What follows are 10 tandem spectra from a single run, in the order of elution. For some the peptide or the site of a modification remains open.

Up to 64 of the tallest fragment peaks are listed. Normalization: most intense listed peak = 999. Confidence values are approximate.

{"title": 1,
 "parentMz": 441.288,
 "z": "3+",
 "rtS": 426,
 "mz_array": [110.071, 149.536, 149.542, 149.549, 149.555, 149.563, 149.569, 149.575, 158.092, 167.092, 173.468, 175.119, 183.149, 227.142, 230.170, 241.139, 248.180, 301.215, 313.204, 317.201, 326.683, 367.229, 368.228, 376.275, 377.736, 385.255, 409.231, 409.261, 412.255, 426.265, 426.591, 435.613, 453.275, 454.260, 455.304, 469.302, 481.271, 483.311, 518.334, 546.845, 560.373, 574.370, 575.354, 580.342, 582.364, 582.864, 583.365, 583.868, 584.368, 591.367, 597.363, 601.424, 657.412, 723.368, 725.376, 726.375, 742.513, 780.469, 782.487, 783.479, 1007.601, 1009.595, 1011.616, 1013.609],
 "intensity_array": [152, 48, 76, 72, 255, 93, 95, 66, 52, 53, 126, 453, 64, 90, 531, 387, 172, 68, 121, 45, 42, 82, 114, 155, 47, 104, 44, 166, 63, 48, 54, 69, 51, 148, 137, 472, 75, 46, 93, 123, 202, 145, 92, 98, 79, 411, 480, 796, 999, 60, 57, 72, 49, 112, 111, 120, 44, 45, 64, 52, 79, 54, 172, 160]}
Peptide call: [TMT6plex]-GH[Carbamidomethyl]VK[TMT6plex]PIR
Confidence: very likely, 90%
Other possibilities: none close
Identified fragments: 110.071 (immonium H) | 158.092 (y(1)-NH3) | 175.119 (y(1)) | 230.170 (cleaved tag) | 241.139 (b(2)^2) | 368.228 (y(3)-NH3) | 385.255 (y(3)) | 435.613 (p-NH3^3) | 453.275 (a(2)) | 469.302 (b(4)^2) | 481.271 (b(2)) | 518.334 (y(6)^2) | 574.370 (b(6)^2) | 580.342 (b(3)) | 742.513 (y(4))

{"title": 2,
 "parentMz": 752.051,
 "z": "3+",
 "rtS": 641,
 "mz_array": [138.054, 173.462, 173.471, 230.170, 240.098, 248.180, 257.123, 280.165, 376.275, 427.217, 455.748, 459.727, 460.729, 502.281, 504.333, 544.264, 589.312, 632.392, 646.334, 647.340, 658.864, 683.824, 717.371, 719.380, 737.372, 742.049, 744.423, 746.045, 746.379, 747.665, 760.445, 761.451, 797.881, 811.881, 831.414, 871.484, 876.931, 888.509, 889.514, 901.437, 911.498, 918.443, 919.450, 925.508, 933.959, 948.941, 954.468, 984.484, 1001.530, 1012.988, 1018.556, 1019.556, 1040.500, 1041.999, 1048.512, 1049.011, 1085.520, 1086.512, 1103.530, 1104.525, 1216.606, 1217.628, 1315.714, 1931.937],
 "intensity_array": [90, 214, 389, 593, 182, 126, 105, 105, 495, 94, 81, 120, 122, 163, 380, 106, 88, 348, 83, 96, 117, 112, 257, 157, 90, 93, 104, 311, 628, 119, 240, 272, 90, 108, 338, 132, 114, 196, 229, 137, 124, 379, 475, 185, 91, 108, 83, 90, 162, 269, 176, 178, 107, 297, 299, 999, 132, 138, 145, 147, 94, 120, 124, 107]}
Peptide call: [TMT6plex]-GTNSGANSPSIEQQQQK[TMT6plex] with a sodium ion in place of a proton (+21.982 Da); the site is not settled
Confidence: very likely, 90%
Other possibilities: none close
Identified fragments: 230.170 (cleaved tag) | 376.275 (y(1)) | 502.281 (b(3)) | 504.333 (y(2)) | 589.312 (b(4)) | 632.392 (y(3)) | 646.334 (b(5)) | 717.371 (b(6)) | 746.045 (p-H2O^3) | 746.379 (p-NH3^3) | 760.445 (y(4)) | 831.414 (b(7)) | 871.484 (y(5)-NH3) | 876.931 (y(14)^2) | 888.509 (y(5)) | 918.443 (b(8)) | 933.959 (y(15)^2) | 984.484 (y(16)^2)

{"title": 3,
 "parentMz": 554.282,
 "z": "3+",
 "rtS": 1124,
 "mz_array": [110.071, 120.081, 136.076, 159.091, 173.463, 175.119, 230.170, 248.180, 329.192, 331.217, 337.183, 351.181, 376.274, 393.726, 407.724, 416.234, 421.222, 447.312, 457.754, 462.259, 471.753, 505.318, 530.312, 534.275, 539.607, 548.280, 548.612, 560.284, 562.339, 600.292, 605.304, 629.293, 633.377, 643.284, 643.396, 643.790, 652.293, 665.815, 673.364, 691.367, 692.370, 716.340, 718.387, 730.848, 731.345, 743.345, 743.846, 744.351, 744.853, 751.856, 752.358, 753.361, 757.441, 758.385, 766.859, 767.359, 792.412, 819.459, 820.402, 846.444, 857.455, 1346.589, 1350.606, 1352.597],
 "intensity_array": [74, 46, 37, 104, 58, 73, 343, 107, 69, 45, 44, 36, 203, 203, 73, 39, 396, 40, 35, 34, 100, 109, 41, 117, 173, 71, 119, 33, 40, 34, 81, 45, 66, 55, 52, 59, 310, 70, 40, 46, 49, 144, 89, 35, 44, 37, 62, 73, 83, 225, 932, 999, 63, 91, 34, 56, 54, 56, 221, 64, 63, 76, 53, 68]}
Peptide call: [TMT6plex]-TMTQEWQEK[TMT6plex] and a sodium ion in place of a proton (+21.982 Da), position not fixed by the fragments
Confidence: toss-up, 40%
Other possibilities: none close
Identified fragments: 159.091 (immonium W) | 230.170 (cleaved tag) | 331.217 (b(1)) | 376.274 (y(1)) | 462.259 (b(2)) | 505.318 (y(2)) | 548.280 (p-H2O^3) | 548.612 (p-NH3^3) | 600.292 (y(7)^2) | 633.377 (y(3)) | 665.815 (y(8)^2) | 673.364 (b(4)-H2O) | 691.367 (b(4)) | 819.459 (y(4))

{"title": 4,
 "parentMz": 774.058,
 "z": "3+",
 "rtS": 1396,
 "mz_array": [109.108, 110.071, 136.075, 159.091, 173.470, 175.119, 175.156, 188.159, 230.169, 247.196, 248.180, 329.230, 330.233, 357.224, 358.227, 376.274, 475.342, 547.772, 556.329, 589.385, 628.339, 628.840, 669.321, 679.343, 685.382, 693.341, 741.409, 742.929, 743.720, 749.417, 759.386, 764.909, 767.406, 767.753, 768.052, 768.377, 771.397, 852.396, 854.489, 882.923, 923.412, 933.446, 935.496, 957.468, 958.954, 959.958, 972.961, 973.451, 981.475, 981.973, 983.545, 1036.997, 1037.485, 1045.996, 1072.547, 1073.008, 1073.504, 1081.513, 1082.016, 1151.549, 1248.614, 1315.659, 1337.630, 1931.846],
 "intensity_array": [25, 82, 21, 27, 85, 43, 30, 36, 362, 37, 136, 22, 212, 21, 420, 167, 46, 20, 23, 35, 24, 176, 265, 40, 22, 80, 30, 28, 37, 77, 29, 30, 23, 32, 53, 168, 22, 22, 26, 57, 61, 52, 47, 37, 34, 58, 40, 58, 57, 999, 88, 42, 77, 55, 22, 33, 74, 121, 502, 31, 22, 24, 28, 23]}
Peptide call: unidentified

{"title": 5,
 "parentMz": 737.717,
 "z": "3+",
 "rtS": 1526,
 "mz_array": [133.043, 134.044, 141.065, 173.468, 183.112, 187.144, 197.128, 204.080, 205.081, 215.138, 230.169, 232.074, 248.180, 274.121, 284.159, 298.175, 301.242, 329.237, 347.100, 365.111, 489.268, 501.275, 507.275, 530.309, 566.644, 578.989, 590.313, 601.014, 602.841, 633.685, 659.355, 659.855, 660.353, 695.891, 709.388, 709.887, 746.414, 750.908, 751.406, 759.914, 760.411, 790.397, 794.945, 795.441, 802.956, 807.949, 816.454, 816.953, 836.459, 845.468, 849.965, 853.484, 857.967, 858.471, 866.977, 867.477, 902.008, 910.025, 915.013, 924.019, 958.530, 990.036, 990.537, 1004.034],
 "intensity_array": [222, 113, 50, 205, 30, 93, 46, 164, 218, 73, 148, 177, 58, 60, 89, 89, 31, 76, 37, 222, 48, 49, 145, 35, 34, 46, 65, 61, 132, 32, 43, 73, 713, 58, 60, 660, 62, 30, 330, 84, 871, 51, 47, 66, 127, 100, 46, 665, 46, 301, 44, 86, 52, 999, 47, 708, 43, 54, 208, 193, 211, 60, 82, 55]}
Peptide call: [TMT6plex]-VC[Carbamidomethyl]TAEK[TMT6plex]D[Carbamidomethyl]VTLTLC[Carbamidomethyl]AD
Confidence: toss-up, 40%
Other possibilities: [TMT6plex]-VC[Carbamidomethyl]TAE[Carbamidomethyl]K[TMT6plex]DVTLTLC[Carbamidomethyl]AD (long shot, 35%)
The doubt is over which residue is modified.
Identified fragments (top candidate): 133.043 (immonium C(cam)) | 134.044 (y(1)) | 187.144 (internal TL-CO) | 197.128 (internal TL-H2O) | 204.080 (internal C[Carbamidomethyl]A-CO) | 205.081 (y(2)) | 215.138 (internal TL) | 230.169 (cleaved tag) | 232.074 (internal C[Carbamidomethyl]A) | 274.121 (internal LC[Carbamidomethyl]) | 301.242 (a(1)) | 329.237 (b(1)) | 347.100 (y(3)-H2O) | 365.111 (y(3)) | 489.268 (b(2)) | 530.309 (internal K[TMT6plex]D[Carbamidomethyl]) | 590.313 (b(3)) | 659.355 (internal EK[TMT6plex]D[Carbamidomethyl]) | 660.353 (b(7)^2) | 709.887 (b(8)^2) | 751.406 (b(9)-H2O^2) | 760.411 (b(9)^2) | 790.397 (b(5)) | 807.949 (b(10)-H2O^2) | 816.953 (b(10)^2) | 858.471 (b(11)-H2O^2) | 867.477 (b(11)^2) | 915.013 (b(12)-H2O^2) | 924.019 (b(12)^2) | 1004.034 (b(13)^2)

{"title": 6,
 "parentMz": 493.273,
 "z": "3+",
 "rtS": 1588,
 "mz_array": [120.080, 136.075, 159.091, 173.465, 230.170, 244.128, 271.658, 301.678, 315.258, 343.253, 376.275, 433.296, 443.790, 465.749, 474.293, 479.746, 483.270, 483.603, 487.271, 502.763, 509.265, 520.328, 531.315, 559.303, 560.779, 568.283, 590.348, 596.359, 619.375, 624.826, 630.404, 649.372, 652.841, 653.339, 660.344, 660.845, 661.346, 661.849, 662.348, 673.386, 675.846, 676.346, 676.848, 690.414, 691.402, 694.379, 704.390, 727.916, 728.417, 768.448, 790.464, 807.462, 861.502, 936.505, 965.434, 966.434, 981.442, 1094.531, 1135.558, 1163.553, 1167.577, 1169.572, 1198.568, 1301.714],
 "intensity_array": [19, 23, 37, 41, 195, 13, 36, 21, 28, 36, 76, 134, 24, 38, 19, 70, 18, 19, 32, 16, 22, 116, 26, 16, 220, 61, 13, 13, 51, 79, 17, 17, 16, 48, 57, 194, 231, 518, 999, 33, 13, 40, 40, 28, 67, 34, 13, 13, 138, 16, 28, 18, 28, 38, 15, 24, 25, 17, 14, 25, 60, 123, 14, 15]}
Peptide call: [TMT6plex]-IMGYIESGK[TMT6plex] plus a sodium ion in place of a proton (+21.982 Da), site not determined
Confidence: very likely, 90%
Other possibilities: none close
Identified fragments: 136.075 (immonium Y) | 230.170 (cleaved tag) | 315.258 (a(1)) | 343.253 (b(1)) | 376.275 (y(1)) | 433.296 (y(2)) | 474.293 (b(2)) | 487.271 (p-H2O^3) | 502.763 (y(7)^2) | 520.328 (y(3)) | 531.315 (b(3)) | 568.283 (y(8)^2) | 653.339 (y(4)-H2O) | 694.379 (b(4)) | 807.462 (b(5)) | 1135.558 (y(8))

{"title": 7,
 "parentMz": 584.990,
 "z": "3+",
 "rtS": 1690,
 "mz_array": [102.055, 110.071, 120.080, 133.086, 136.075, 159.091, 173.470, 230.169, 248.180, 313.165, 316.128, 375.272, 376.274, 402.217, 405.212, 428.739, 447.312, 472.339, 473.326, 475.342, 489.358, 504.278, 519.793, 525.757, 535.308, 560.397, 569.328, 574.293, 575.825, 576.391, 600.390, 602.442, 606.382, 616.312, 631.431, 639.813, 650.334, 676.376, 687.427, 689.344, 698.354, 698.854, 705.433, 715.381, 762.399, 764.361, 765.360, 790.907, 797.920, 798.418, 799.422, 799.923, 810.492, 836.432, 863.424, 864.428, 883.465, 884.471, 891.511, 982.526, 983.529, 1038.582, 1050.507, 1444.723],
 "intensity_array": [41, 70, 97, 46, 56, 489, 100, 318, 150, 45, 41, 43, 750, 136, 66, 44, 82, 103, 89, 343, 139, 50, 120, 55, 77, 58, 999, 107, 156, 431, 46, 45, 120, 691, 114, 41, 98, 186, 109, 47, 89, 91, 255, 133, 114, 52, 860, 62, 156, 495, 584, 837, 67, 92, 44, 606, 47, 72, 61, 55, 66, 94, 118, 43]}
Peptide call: [TMT6plex]-GDVDVPALEMVK[TMT6plex] + a sodium ion in place of a proton (+21.982 Da) (site open)
Confidence: very likely, 90%
Other possibilities: none close
Identified fragments: 230.169 (cleaved tag) | 376.274 (y(1)) | 402.217 (b(2)) | 475.342 (y(2)) | 519.793 (y(7)^2) | 569.328 (y(8)^2) | 606.382 (y(3)) | 616.312 (b(4)) | 676.376 (y(10)^2) | 715.381 (b(5)) | 883.465 (b(7)) | 1038.582 (y(7))

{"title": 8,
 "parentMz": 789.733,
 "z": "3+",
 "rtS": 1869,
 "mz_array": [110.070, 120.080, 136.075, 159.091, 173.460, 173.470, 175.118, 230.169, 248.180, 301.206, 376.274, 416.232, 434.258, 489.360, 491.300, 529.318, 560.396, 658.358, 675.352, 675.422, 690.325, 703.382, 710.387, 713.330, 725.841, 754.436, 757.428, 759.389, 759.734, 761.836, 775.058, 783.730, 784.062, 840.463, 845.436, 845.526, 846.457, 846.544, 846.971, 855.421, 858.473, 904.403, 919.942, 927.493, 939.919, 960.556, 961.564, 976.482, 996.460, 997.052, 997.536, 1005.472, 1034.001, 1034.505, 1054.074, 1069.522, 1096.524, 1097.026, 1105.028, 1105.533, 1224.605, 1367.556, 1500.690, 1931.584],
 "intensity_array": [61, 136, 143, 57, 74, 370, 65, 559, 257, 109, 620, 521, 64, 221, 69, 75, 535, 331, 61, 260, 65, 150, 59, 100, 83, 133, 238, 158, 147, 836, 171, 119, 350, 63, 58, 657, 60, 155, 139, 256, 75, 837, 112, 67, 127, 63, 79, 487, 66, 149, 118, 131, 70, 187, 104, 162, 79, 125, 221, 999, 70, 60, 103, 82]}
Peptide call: [TMT6plex]-ADIEVTC[Carbamidomethyl]FGYDGIDAIK[TMT6plex] and a sodium ion in place of a proton (+21.982 Da), position not fixed by the fragments
Confidence: very likely, 90%
Other possibilities: none close
Identified fragments: 120.080 (immonium F) | 136.075 (immonium Y) | 230.169 (cleaved tag) | 301.206 (b(1)) | 376.274 (y(1)) | 416.232 (b(2)) | 489.360 (y(2)) | 529.318 (b(3)) | 560.396 (y(3)) | 658.358 (b(4)) | 675.352 (y(10)^2) | 675.422 (y(4)) | 757.428 (b(5)) | 783.730 (p-H2O^3) | 784.062 (p-NH3^3) | 840.463 (b(6)-H2O) | 845.526 (y(6)) | 855.421 (y(13)^2) | 858.473 (b(6)) | 919.942 (y(14)^2) | 976.482 (y(15)^2) | 1034.001 (y(16)^2)

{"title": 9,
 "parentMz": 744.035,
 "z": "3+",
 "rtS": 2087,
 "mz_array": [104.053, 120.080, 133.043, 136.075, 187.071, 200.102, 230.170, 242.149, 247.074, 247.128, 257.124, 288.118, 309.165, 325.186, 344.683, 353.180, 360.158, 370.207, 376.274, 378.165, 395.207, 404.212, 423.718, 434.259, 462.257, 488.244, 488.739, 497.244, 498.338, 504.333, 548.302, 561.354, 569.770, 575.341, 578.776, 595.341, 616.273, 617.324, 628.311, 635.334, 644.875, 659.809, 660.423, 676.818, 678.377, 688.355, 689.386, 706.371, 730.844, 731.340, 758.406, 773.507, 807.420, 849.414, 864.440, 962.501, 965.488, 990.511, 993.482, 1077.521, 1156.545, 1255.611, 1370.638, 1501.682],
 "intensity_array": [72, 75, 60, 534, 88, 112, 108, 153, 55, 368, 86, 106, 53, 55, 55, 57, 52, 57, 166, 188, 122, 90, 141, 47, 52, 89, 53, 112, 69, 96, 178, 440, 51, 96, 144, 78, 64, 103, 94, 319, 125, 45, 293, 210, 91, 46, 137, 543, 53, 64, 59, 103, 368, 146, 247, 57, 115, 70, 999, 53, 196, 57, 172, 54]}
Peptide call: [TMT6plex]-GFNSATGEYVDMIQAGILD
Confidence: near certain, 99%
Other possibilities: none close
Identified fragments: 104.053 (immonium M) | 120.080 (immonium F) | 136.075 (immonium Y) | 187.071 (internal GE) | 200.102 (internal QA) | 230.170 (cleaved tag) | 242.149 (internal IQ) | 247.074 (internal DM) | 247.128 (y(2)) | 257.124 (internal QAG) | 288.118 (internal TGE) | 360.158 (internal DMI) | 370.207 (internal IQAG) | 378.165 (internal YVD) | 434.259 (b(2)) | 548.302 (b(3)) | 617.324 (b(4)-H2O) | 635.334 (b(4)) | 678.377 (a(5)) | 688.355 (b(5)-H2O) | 706.371 (b(5)) | 807.420 (b(6)) | 864.440 (b(7)) | 965.488 (a(8)) | 993.482 (b(8)) | 1156.545 (b(9)) | 1255.611 (b(10)) | 1370.638 (b(11)) | 1501.682 (b(12))

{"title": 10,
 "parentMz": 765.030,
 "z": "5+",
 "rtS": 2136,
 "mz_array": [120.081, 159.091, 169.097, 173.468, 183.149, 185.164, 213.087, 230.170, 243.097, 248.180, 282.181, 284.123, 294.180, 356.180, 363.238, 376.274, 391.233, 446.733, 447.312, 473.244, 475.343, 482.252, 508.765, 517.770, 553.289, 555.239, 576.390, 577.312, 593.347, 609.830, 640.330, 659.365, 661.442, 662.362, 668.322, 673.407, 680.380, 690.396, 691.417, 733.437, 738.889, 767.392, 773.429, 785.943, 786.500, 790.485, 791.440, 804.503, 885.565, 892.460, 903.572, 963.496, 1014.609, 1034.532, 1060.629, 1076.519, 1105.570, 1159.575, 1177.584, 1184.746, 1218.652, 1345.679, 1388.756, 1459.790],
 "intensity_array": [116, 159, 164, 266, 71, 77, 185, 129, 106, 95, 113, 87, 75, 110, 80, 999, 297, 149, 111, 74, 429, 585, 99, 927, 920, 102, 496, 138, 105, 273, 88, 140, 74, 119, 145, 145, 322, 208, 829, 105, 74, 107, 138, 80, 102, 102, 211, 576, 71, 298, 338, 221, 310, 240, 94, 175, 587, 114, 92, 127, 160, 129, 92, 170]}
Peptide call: [TMT6plex]-LYSSPDAAALVAAPPPVWLTPDSSPAIVLDTVK[TMT6plex] as its M+1 isotope
Confidence: near certain, 99%
Other possibilities: none close
Identified fragments: 159.091 (immonium W) | 169.097 (internal AP) | 213.087 (internal PD) | 230.170 (cleaved tag) | 282.181 (internal PAI) | 284.123 (internal PDA) | 294.180 (internal PPV) | 376.274 (y(1)) | 391.233 (internal PPPV) | 475.343 (y(2)) | 555.239 (internal PDSSPA) | 576.390 (y(3)) | 577.312 (internal PPPVW) | 593.347 (b(3)) | 673.407 (y(4)-H2O) | 680.380 (b(4)) | 690.396 (internal PPPVWL) | 691.417 (y(4)) | 785.943 (y(13)^2) | 804.503 (y(5)) | 885.565 (y(6)-H2O) | 892.460 (b(6)) | 903.572 (y(6)) | 963.496 (b(7)) | 1034.532 (b(8)) | 1105.570 (b(9)) | 1184.746 (y(9)) | 1218.652 (b(10)) | 1388.756 (b(12)) | 1459.790 (b(13))

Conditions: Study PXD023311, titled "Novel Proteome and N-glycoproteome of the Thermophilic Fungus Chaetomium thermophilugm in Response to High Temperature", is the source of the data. The sample originates from Thermochaetoides thermophila. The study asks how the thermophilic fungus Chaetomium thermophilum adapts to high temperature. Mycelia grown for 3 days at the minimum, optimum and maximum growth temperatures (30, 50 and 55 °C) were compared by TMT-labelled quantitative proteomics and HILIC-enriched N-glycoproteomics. Conditions of this sample: strain: CGMCC 3.17990; material: mycelium; medium: CCM medium; time: 3 days growth; temperature: 30, 50 and 55 °C mixed in one TMT set; fraction: 13. Protein digestion was performed with trypsin. Measured on Q Exactive Plus (HCD).